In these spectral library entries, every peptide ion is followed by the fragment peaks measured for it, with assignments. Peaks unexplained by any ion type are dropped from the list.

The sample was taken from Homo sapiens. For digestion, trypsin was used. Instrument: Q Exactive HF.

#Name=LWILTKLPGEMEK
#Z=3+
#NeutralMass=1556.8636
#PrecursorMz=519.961
mz	abundance	ion
129.102	62	y1-H2O
130.066	5	y2-NH3++
147.112	9	y1
159.091	19	imm W
199.180	27	int IL-CO
227.175	18	int IL
230.150	25	int TK
258.145	6	y2-H2O
272.175	57	a2
284.122	10	int PGE
300.170	52	b2
343.231	8	int LTK
407.193	8	y3
413.255	6	b3
456.317	5	int ILTK
503.313	5	b9-NH3++
564.311	6	y10-H2O++
573.308	5	y10++
629.856	9	y11++
672.304	5	y6-H2O
690.311	100	y6
803.390	24	y7
1032.535	19	y9
Match probability: 99%

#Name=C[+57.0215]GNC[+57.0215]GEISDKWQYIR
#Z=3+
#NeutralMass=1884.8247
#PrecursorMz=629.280
mz	abundance	ion
133.043	54	a1
136.076	15	imm Y
175.119	61	y1
190.064	15	a2
218.060	46	b2
288.202	13	y2
300.155	14	int GEI
332.102	32	b3
347.100	15	int C[+57.0215]GE
447.251	13	y6++
451.267	17	y3
548.283	28	y8++
562.297	11	y4-NH3
579.323	62	y4
604.825	30	y9++
697.854	33	y11++
765.403	100	y5
777.870	30	y12++
893.498	17	y6
1008.518	17	y7
1095.564	52	y8
Match probability: 99%

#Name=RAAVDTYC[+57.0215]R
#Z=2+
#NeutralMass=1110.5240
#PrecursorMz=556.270
mz	abundance	ion
112.087	9	imm R-NH3
133.043	25	imm C(cam)
136.076	34	imm Y
157.109	15	y1-H2O
158.092	18	y1-NH3
175.119	44	y1
211.119	5	b2-NH3
318.122	31	y2-NH3
398.250	6	b4
496.251	26	b5-NH3
513.278	81	b5
547.258	16	p-H2O++
547.756	100	p-NH3++
596.318	5	b6-H2O
599.262	89	y4
614.325	23	b6
714.289	8	y5
749.388	17	a7
777.385	30	b7
813.356	6	y6
884.387	17	y7
937.409	5	b8
955.427	33	y8
Match probability: 99%

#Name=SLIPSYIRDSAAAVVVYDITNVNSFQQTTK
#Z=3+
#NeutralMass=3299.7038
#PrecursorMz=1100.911
mz	abundance	ion
136.076	15	imm Y
147.113	29	y1
173.129	27	a2
199.145	18	int VV
201.123	100	b2
314.206	18	b3
349.208	23	y3
459.254	16	y4-H2O
477.263	17	y4
605.328	24	y5
673.361	69	b13++
722.890	25	b14++
723.398	28	b14++ isotope
752.387	18	y6
839.427	20	y7
953.477	98	y8
1052.528	21	y9
1166.587	28	y10
1231.628	19	b23++
1267.612	74	y11
1345.707	19	b13
1444.778	31	b14
1543.818	20	b15
1658.799	25	y14
Match probability: 99%